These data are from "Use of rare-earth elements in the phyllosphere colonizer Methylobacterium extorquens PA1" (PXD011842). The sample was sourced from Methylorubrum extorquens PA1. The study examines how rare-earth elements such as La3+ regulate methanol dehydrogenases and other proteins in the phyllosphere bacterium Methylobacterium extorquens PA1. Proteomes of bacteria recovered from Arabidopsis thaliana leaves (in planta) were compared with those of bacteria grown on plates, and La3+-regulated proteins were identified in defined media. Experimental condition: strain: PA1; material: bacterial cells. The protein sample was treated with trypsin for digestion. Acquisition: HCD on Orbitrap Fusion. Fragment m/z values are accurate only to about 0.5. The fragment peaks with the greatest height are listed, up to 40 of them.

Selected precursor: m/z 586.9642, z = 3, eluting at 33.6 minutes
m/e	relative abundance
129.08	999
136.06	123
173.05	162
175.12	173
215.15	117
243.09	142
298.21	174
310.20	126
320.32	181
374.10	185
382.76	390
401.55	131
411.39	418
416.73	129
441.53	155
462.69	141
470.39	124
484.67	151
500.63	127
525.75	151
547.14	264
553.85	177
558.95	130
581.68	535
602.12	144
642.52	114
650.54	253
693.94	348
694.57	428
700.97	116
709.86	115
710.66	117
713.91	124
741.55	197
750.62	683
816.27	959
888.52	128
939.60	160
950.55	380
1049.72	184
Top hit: KMISSYVGENKEFAR, probability 0.99
Molecular formula: C77H123N21O24S; Precursor mass error: -3.6 ppm; Explained intensity: 40%; Observed mass: 1757.871 Da; Order not fixed by the main ion series: S4-Y6, G8-E9, N10-A14
Assigned peaks: 136.06 immonium Y | 175.12 y1 | 243.09 b2-NH3 | 382.76 y6²⁺ | 525.75 y9²⁺ | 650.54 y5 or y11²⁺ | 693.94 y12²⁺ | 741.55 y13-H2O²⁺ | 750.62 y13²⁺ | 816.27 y14²⁺ | 950.55 y8 | 1049.72 y9